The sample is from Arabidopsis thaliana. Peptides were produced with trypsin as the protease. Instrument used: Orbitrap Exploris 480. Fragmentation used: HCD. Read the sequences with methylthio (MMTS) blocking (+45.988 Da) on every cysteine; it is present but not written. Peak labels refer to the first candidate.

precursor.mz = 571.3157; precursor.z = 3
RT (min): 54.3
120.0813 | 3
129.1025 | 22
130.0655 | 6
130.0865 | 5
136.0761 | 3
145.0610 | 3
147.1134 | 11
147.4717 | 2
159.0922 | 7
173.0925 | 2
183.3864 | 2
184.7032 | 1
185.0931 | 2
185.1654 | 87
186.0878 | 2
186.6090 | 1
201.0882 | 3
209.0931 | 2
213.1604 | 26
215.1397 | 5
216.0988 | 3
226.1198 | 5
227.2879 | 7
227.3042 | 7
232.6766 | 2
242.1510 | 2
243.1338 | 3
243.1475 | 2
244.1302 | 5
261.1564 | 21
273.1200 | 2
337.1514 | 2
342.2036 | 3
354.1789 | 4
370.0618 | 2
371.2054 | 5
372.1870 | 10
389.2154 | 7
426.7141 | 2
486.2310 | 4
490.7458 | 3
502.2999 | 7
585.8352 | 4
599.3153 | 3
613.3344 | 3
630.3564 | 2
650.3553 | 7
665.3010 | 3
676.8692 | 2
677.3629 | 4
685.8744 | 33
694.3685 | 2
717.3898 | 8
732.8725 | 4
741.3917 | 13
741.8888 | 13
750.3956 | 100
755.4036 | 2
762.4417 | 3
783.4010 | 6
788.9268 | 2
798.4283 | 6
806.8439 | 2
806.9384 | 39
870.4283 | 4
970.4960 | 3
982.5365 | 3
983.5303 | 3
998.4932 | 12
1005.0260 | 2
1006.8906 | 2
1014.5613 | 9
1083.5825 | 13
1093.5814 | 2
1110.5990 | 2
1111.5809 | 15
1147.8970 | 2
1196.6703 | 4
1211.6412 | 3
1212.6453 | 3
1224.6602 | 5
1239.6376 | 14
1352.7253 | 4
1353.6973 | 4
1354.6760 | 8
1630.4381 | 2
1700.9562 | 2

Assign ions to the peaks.
y1 = 147.1134, y2 = 261.1564, y3 = 389.2154, y4 = 502.2999, y5 = 630.3564, y6 = 717.3898, y9 = 1014.5613, y10(2+) = 585.8352, y11(2+) = 650.3553, y12(2+) = 685.8744, y13(2+) = 750.3956, y14(2+) = 806.9384, b2 = 213.1604, b3 = 342.2036, y1-18 = 129.1025, y1-17 = 130.0865, y2-18 = 243.1475, y2-17 = 244.1302, y3-18 = 371.2054, y3-17 = 372.1870, y5-17 = 613.3344, y12-18 = 1352.7253, y12-18(2+) = 676.8692, y12-17(2+) = 677.3629, y13-18(2+) = 741.3917, y13-17(2+) = 741.8888, y14-17(2+) = 798.4283, a2 = 185.1654, int EA-28 = 173.0925, int PS = 185.0931, int EA = 201.0882, int LE-28 = 215.1397, int SQ = 216.0988, int QL = 242.1510, int LE = 243.1338, int EAER = 486.2310

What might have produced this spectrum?
VLEAERPSISQLQNK
Chance of being right: 99%

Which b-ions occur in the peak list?
b2 and b3.

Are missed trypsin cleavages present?
It has none.

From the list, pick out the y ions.
y1, y2, y3, y4, y5, y6, y9, y10, y11, y12, y13 and y14.